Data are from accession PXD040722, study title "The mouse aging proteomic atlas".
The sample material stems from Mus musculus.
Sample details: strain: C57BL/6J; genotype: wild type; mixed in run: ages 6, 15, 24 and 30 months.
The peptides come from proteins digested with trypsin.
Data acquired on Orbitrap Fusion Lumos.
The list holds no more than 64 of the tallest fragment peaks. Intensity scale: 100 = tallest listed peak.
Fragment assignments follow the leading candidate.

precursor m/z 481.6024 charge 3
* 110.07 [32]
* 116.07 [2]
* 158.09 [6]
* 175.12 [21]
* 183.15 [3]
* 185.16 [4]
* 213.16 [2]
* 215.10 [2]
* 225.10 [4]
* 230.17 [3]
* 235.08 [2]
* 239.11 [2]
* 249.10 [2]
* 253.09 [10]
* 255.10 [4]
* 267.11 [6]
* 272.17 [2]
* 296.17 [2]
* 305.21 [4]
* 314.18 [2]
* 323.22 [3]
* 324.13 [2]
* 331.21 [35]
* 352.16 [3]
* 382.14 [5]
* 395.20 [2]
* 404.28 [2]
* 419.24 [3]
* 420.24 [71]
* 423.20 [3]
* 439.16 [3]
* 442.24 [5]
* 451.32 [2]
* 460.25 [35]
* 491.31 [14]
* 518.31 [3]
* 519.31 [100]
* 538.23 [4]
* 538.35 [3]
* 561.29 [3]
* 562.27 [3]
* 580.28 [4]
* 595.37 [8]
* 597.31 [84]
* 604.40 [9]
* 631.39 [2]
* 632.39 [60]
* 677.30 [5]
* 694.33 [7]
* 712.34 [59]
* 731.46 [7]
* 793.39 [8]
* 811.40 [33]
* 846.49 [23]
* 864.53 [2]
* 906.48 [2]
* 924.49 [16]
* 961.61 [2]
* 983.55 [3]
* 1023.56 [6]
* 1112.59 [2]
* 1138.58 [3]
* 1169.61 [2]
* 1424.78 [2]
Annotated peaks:
mz,ion
110.07,immonium H
158.09,y(1)-NH3
175.12,y(1)
185.16,internal VL-CO
213.16,internal VL
215.10,internal VD
225.10,internal DH-CO
239.11,internal HE-CO
249.10,internal HE-H2O
253.09,internal DH
267.11,internal HE
305.21,whole tag
314.18,y(3)-NH3
324.13,internal HEG
331.21,y(3)
352.16,internal VDH
382.14,internal DHE
420.24,b(1)
423.20,internal HEGV
439.16,internal DHEG
442.24,y(4)-H2O
460.25,y(4)
491.31,a(2)
519.31,b(2)
580.28,y(5)-NH3
597.31,y(5)
604.40,a(3)
632.39,b(3)
694.33,y(6)-H2O
712.34,y(6)
731.46,b(4)
793.39,y(7)-H2O
811.40,y(7)
846.49,b(5)
906.48,y(8)-H2O
924.49,y(8)
983.55,b(6)
1023.56,y(9)
1112.59,b(7)
1169.61,b(8)
Ranking:
- [TMTpro]-DVLVDHEGVR | very strong, 99%
PTMs: a TMTpro tag on the N-terminus
Chemical formula: C56[13C]7H104N16[15N]2O20
Theoretical neutral mass: 1441.7850 Da
Error: +0.3 ppm
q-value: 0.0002
From protein: Queuosine 5'-phosphate N-glycosylase/hydrolase (QNG1, G3X8U3)
Protein positions: 20-29
Observed mass: 1441.785 Da
Residues whose order the peaks leave open: none